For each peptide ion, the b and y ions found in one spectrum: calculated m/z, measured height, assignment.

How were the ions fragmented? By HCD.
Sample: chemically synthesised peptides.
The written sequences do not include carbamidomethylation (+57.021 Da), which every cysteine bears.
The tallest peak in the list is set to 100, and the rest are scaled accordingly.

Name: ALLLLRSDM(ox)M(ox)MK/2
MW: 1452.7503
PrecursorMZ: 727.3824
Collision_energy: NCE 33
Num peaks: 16
147.113 74 y1
185.128 100 b2
278.153 18 y2
298.213 74 b3
411.297 24 b4
425.189 28 y3
515.292 17 b9 2+
572.224 19 y4
635.322 19 y10 2+
680.482 22 b6
882.541 95 b8
930.384 13 y7
1029.576 58 b9
1043.468 16 y8
1269.636 20 y10
1307.652 17 b11

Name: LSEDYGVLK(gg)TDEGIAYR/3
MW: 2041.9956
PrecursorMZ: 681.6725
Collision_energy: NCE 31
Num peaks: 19
175.119 26 y1
201.123 28 b2
338.182 16 y2
409.219 31 y3
445.193 17 b4
522.303 8 y4
579.325 41 y5
583.794 24 y9 2+
640.336 31 y10 2+
708.367 40 y6
718.381 18 y12 2+
764.346 9 b7
823.394 41 y7
857.426 12 y14 2+
921.947 12 y15 2+
924.442 100 y8
1166.580 36 y9
1279.664 29 y10
1435.754 10 y12

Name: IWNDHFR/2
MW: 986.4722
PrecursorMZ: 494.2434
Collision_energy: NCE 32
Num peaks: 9
175.119 9 y1
300.171 13 b2
322.187 8 y2
344.662 5 y5 2+
437.701 32 y6 2+
459.246 37 y3
574.273 16 y4
688.316 100 y5
874.395 48 y6

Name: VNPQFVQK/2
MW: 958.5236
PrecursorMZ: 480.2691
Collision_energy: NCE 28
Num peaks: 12
147.113 21 y1
214.119 27 b2
261.158 1 y4 2+
275.171 4 y2
373.713 60 y6 2+
430.735 4 y7 2+
439.230 1 b4
521.308 13 y4
649.367 7 y5
746.420 100 y6
813.425 2 b7
860.462 5 y7

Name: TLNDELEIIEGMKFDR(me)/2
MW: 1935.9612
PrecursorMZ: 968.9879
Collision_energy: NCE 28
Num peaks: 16
189.135 33 y1
444.209 9 b4
451.230 10 y3
573.251 28 b5
579.325 12 y4
686.336 11 b6
747.387 9 y12 2+
767.387 57 y6
815.378 17 b7
861.922 46 y14 2+
896.429 67 y7
928.462 26 b8
1009.514 100 y8
1122.598 60 y9
1251.640 62 y10
1364.724 29 y11

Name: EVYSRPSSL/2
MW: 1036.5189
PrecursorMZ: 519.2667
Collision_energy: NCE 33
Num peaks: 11
132.102 11 y1
219.134 9 y2
229.118 9 b2
403.219 10 y4
405.211 4 y7 2+
559.320 13 y5
635.315 3 b5
646.352 58 y6
809.415 100 y7
906.432 1 b8
908.484 2 y8

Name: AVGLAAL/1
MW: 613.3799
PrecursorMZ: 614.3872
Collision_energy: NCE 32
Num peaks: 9
132.102 8 y1
171.113 34 b2
203.139 13 y2
228.134 100 b3
274.176 14 y3
341.218 43 b4
412.255 43 b5
444.282 5 y5
483.293 16 b6